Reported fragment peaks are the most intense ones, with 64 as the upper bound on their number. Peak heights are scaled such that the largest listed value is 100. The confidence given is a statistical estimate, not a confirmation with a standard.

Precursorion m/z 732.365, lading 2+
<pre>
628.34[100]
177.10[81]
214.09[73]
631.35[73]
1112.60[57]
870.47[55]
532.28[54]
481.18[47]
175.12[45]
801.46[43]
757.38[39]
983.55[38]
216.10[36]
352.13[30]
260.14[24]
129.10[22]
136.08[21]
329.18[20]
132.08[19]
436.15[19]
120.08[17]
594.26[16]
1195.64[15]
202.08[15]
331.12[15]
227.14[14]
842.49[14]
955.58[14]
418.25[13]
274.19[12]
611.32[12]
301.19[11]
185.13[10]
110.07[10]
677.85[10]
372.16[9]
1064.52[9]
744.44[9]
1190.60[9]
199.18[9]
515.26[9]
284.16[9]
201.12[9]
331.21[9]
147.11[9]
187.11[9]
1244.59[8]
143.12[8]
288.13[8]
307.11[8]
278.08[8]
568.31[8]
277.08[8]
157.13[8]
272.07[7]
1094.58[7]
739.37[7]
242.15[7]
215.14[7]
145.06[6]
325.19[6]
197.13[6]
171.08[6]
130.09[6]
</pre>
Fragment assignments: 120.08 immonium F, 175.12 y(1), 177.10 a(1), 277.08 M[Oxidation]E internal, 288.13 b(2)-CH4SO, 325.19 PLN internal, 352.13 b(2), 481.18 b(3), 594.26 b(4), 611.32 y(5)-NH3, 628.34 y(5), 739.37 y(6)-H2O, 757.38 y(6), 870.47 y(7), 983.55 y(8), 1094.58 y(9)-H2O, 1112.60 y(9), 1195.64 y(10)-CH4SO
Proposed sequence: [Carbamidomethyl]-FM[Oxidation]ELLEPLNER, probability 90%
Modified residues: carbamidomethylation on the N-terminus and oxidation on M2
Chemical formula: C64H102N16O21S
Theoretical neutral mass: 1462.7126 Da
Matched intensity: 44%
Bond coverage: 6 of 10
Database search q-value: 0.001
Source protein: Spectrin beta chain, non-erythrocytic 1 (SPTBN1, Q01082)
Species: Homo sapiens
Precursor neutral mass: 1462.715 Da
Order taken from the database: F1-M2, P7-E10

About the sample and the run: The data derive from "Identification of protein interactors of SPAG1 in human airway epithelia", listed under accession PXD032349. Material from Homo sapiens was analysed. Protein digestion was performed with trypsin. Instrument = Q Exactive HF; fragmentation = HCD.